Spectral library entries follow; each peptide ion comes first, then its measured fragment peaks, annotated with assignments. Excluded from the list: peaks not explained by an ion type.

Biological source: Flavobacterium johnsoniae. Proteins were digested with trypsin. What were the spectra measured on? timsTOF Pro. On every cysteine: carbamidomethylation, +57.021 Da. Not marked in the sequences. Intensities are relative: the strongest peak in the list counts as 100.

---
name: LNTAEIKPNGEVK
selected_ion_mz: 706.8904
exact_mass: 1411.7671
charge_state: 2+
mzs: [200.140, 246.178, 398.170, 512.231, 529.268, 625.326, 642.340, 643.341, 650.339, 698.369, 752.421, 771.428, 884.522, 996.553, 1013.570, 1084.612, 1412.774]
intensities: [3.6, 3.4, 2.1, 2.9, 2.0, 2.3, 2.2, 8.0, 9.2, 2.6, 2.1, 6.3, 6.9, 1.3, 3.1, 2.4, 100.0]
ann: ["a2", "y2", "internal PNGE", "b5-NH3", "b5", "b6-NH3", "b6", "y6", "y12++", "precursor-NH3++", "b7-H2O", "y7", "y8", "y9-NH3", "y9", "y10", "precursor"]
Probability correct: 0.99

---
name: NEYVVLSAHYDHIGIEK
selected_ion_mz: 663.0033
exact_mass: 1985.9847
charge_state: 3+
mzs: [226.083, 244.094, 348.704, 390.135, 407.155, 446.258, 506.217, 547.773, 559.337, 635.315, 682.864, 691.862, 696.402, 732.888, 771.382, 781.920, 790.928, 799.894, 863.961, 928.464, 936.970, 1481.783, 1580.848, 1743.912]
intensities: [5.1, 4.2, 3.7, 4.5, 19.4, 8.5, 3.6, 4.0, 3.2, 11.7, 3.0, 13.2, 3.7, 4.6, 3.1, 3.2, 33.6, 10.3, 3.7, 3.0, 4.8, 70.0, 63.2, 100.0]
ann: ["b2-H2O", "b2", "y6++", "b3-NH3", "b3", "y4", "b4", "y9-NH3++", "y5", "y11++", "y12-H2O++", "y12++", "y6", "y13-NH3++", "b13++", "y14-H2O++", "y14++", "b14++", "y15-NH3++", "y16-NH3++", "y16++", "y13", "y14", "y15"]
Probability correct: 0.99

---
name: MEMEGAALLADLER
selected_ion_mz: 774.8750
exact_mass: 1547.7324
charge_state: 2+
mzs: [233.099, 261.088, 318.112, 390.131, 392.127, 417.246, 521.171, 532.269, 560.184, 603.309, 649.230, 716.393, 720.267, 829.474, 833.353, 900.514, 971.544, 1028.575, 1157.605, 1288.656]
intensities: [5.1, 54.4, 5.9, 6.8, 13.3, 9.9, 29.6, 23.0, 9.0, 69.0, 39.3, 97.2, 29.1, 60.6, 19.1, 100.0, 8.7, 50.7, 26.4, 55.3]
ann: ["a2", "b2", "internal MEG", "internal EME", "b3", "y3", "b4", "y4", "b5-H2O", "y5", "b6", "y6", "b7", "y7", "b8", "y8", "y9", "y10", "y11", "y12"]
Probability correct: 0.99